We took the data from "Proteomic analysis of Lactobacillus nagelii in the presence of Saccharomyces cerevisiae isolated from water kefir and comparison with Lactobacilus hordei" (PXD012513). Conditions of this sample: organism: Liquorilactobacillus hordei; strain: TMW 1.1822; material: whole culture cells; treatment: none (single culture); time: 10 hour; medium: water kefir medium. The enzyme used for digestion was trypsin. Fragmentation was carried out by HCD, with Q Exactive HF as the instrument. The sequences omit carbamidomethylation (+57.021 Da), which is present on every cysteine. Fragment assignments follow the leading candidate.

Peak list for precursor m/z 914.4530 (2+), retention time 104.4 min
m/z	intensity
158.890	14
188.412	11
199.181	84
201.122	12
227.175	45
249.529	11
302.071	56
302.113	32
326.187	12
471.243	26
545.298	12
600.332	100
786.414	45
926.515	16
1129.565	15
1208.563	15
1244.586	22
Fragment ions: y5+ (600.332); y6+ +W (786.414); y9+ +DLD (1129.565); y10+ +D (1244.586); b2+ +LI (227.175); b4+ +ED (471.243); a2+ (199.181); internal DW (302.113)
Ranked matches:
- LIEDLDDLDWPENIK (90%)
Modified residues: none; Formula: C82H126N18O29; Calculated monoisotopic mass: 1826.8938 Da; Intensity explained: 70%; Cleavages seen: 6 of 14; From protein: Leucine--tRNA ligase (leuS, A0A3Q8C9T9); Residues: 201-215; Precursor neutral mass: 1826.891 Da